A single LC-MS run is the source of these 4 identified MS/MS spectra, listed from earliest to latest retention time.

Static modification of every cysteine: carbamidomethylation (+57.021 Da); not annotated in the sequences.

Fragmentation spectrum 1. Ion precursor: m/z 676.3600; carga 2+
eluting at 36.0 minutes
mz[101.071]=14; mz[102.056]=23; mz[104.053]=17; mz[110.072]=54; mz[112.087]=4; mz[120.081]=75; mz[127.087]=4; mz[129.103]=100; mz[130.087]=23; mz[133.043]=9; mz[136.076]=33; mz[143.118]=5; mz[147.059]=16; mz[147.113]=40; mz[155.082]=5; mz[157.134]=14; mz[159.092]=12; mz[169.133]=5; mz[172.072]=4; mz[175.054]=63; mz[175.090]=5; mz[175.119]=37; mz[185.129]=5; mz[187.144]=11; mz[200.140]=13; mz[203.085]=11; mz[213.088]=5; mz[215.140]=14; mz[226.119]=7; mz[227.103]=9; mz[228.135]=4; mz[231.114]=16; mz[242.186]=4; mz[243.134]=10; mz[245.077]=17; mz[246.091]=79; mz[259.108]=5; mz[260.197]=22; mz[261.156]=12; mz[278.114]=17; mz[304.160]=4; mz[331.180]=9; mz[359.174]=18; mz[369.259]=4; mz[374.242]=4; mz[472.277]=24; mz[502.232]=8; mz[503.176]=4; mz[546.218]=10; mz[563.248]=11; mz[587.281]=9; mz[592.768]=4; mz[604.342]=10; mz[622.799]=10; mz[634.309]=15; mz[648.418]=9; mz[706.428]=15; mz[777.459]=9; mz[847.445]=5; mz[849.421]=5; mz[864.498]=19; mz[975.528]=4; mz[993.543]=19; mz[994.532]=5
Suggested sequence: (+43.01)-MAIESAGFKLNK [90%]
PTMs: carbamylation on the N-terminus; Species: Homo sapiens; Observed mass: 1350.705 Da
Marked peaks:
immonium E 102.06
immonium M 104.05
immonium F 120.08
y1-H2O 129.10
y1-NH3 130.09
a1 147.06
y1 147.11
b1 175.05
b2 246.09
y2 261.16
a3 331.18
b3 359.17
y3 374.24
y6 706.43
y7 777.46
y8 864.50
y9-H2O 975.53
y9 993.54

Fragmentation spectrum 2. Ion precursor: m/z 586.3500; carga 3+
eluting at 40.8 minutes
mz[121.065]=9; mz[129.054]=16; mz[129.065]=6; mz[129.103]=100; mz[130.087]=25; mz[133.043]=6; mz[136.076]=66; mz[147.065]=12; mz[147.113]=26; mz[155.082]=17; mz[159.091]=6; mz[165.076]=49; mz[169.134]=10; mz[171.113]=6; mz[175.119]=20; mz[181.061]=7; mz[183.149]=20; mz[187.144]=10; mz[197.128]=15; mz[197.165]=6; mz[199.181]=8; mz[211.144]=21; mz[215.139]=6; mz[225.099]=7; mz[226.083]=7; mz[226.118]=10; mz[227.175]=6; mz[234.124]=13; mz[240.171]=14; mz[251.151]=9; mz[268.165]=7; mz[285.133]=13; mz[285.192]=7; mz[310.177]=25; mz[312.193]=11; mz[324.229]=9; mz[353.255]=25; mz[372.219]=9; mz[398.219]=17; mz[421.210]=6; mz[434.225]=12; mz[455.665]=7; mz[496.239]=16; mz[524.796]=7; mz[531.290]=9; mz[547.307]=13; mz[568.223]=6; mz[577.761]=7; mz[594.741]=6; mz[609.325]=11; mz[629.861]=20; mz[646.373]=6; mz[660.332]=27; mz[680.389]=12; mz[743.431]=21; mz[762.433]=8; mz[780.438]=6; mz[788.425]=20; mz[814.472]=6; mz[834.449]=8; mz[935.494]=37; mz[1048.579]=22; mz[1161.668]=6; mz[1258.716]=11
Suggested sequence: (+43.01)-KILTPIIFKEENLR [98%]
PTMs: carbamylation on the N-terminus; Species: Homo sapiens; Observed mass: 1756.028 Da
Marked peaks:
y1 175.12
b2-NH3 268.17
b2 285.19
int. LTP 312.19
int. PII 324.23
y8++ 524.80
y4 531.29
y10++ 629.86
y5 660.33
y11++ 680.39
y6 788.43
y7 935.49
y8 1048.58
y9 1161.67
y10 1258.72

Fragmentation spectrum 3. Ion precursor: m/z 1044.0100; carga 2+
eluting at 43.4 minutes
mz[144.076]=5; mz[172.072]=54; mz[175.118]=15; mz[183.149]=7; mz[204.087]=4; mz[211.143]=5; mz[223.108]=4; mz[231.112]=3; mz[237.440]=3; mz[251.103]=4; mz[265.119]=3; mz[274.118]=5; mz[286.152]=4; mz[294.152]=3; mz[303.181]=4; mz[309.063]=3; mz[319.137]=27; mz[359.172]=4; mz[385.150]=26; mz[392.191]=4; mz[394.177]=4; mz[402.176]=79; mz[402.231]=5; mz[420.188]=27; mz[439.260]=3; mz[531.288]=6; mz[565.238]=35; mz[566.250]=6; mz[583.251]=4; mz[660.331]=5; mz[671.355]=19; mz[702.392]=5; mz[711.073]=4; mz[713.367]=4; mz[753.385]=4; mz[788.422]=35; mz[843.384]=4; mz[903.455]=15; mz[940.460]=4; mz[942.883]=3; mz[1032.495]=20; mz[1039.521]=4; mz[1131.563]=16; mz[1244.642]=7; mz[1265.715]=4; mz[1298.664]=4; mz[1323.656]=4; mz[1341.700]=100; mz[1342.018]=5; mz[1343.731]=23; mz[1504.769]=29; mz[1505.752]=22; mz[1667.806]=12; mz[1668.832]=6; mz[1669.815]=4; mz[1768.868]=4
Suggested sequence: (+43.01)-QFTYYPLVEDKEEVQR [99%]
PTMs: carbamylation on the N-terminus; Species: Homo sapiens; Observed mass: 2086.005 Da
Marked peaks:
a1 144.08
b1 172.07
y1 175.12
int. PL-CO 183.15
int. PL 211.14
int. TY 265.12
y2-NH3 286.15
y2 303.18
b2 319.14
a3 392.19
b3-H2O 402.18
b3 420.19
y4 531.29
b4-H2O 565.24
b4 583.25
y5 660.33
y11++ 671.36
y6 788.42
b13++ 843.38
y7 903.46
y8 1032.50
y9 1131.56
y10 1244.64
y11 1341.70
y12 1504.77
y13 1667.81
y14 1768.87

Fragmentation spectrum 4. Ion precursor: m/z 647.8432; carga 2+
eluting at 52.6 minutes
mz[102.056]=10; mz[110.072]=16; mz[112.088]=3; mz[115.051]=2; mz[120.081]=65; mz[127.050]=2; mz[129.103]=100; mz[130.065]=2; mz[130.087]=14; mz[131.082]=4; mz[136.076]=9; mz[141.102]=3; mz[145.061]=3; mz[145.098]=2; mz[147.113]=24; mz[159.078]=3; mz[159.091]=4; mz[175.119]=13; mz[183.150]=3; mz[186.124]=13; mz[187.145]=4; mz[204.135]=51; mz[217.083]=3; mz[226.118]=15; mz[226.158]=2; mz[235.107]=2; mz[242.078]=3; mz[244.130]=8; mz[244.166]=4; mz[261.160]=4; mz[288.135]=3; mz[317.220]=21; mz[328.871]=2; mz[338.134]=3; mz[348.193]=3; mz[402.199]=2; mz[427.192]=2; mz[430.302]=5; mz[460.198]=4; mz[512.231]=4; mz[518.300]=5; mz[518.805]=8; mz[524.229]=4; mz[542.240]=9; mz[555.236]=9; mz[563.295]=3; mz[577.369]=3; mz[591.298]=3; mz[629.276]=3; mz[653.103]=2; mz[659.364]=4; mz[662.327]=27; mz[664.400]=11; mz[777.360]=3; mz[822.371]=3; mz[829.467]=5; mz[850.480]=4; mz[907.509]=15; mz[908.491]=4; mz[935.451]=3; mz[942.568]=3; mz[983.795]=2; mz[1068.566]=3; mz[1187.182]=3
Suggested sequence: (+43.01)-TDKGWSFLLGK [99%]
PTMs: carbamylation on the N-terminus; Species: Homo sapiens; Observed mass: 1293.672 Da
Marked peaks:
immonium F 120.08
y1-H2O 129.10
y1-NH3 130.09
b1 145.06
y1 147.11
immonium W 159.09
y2-H2O 186.12
y2 204.14
b2-H2O 242.08
y3 317.22
int. SFL 348.19
b4-H2O 427.19
y4 430.30
y9++ 518.30
y5 577.37
y6 664.40
y7 850.48
y8 907.51

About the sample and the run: This one is from Homo sapiens. Sample conditions: material: lung tissue; clinical group: lung squamous cell carcinoma tumor; method: label-free LC-MS/MS, Q Exactive, basic reversed-phase fractionation; fraction: bRPLC fraction 12. The proteins had been digested by trypsin. Peptides were fragmented with HCD.